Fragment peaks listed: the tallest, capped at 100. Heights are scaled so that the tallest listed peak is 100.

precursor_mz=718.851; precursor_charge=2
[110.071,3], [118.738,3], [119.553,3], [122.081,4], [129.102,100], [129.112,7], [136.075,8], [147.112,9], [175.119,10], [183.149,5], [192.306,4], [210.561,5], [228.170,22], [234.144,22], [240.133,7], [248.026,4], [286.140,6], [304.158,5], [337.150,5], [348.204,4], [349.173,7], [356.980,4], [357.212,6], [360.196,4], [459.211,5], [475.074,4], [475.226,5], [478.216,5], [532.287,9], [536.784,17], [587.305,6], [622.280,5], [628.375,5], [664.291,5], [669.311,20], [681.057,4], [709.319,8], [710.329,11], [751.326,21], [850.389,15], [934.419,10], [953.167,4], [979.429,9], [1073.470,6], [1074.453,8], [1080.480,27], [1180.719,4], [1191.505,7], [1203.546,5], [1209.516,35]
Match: VKETEVSWEDSK
ID confidence: almost certain, 99%
Alternatives: none close
Mods: none; Theoretical neutral mass: 1435.6831 Da; Explained intensity: 64%; Bonds covered: 11 of 11; Measured neutral mass: 1435.687 Da; Order not fixed by the main ion series: none
Explained peaks: y(1)-H2O (129.102), y(1) (147.112), b(2) (228.170), y(2) (234.144), y(3) (349.173), b(3) (357.212), y(4) (478.216), b(5) (587.305), y(5) (664.291), y(11)^2 (669.311), precursor-NH3^2 (710.329), y(6) (751.326), y(7) (850.389), y(8) (979.429), y(9) (1080.480), y(10)-H2O (1191.505), b(10) (1203.546), y(10) (1209.516)

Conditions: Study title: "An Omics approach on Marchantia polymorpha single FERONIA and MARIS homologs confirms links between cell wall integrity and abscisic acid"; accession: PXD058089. Organism(s): Marchantia polymorpha. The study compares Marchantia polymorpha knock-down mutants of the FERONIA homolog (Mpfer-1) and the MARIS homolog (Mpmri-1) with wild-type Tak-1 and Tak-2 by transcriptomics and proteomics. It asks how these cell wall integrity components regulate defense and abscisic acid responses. Sample conditions: run type: fraction series; material: thallus with rhizoids; pooled conditions: Tak-1, Tak-2, Mpfer-1, Mpmri-1; extract: strong cation exchange fractionation; fraction: SCX fraction 6. Proteins were cut into peptides with trypsin. Recorded with HCD fragmentation (instrument: Q Exactive Plus).